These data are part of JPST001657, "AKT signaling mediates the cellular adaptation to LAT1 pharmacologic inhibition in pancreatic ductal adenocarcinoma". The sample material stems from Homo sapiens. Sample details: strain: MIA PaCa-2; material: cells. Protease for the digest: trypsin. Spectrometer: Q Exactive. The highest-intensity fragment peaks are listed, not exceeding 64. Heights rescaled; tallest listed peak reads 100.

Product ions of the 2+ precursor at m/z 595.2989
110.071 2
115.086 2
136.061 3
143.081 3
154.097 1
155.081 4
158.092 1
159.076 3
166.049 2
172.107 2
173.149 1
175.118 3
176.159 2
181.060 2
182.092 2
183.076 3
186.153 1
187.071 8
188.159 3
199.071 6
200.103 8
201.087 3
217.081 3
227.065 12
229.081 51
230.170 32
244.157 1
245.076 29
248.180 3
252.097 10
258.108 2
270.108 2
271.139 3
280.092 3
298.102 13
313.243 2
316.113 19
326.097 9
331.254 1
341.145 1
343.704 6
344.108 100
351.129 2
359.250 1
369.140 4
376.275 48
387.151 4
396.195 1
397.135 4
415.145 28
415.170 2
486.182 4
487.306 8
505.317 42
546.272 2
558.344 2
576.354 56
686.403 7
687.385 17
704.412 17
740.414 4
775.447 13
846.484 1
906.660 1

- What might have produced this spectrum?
  [Acetyl]-GEDAAQAEK[TMT6plex]
Probability correct: 99%

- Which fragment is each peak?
  y1 at 376.275, y2 at 505.317, y3 at 576.354, y4 at 704.412, y5 at 775.447, y6 at 846.484, b2 at 229.081, b3 at 344.108, b4 at 415.145, b5 at 486.182, y1-NH3 at 359.250, y2-H2O at 487.306, y3-H2O at 558.344, y4-H2O at 686.403, y4-NH3 at 687.385, y4-H2O^2 at 343.704, b3-H2O at 326.097, b4-H2O at 397.135, a2 at 201.087, a3 at 316.113, a4 at 387.151, internal AA-CO at 115.086, internal AA at 143.081, internal DA-CO at 159.076, internal AQ-CO at 172.107, internal DA at 187.071, internal AQ at 200.103, internal ED-CO at 217.081, internal ED-H2O at 227.065, internal ED at 245.076, internal DAA at 258.108, internal AAQ at 271.139, tag ion at 230.170

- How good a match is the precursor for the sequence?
  The computed m/z is 595.2985; the error is therefore +0.6 ppm.

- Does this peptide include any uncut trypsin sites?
  No missed cleavages.

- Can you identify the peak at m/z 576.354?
  m/z 576.354 is assigned as y3, that is, the last 3 residues (AEK), charge 1+.

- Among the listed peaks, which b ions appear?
  b2, b3, b4 and b5.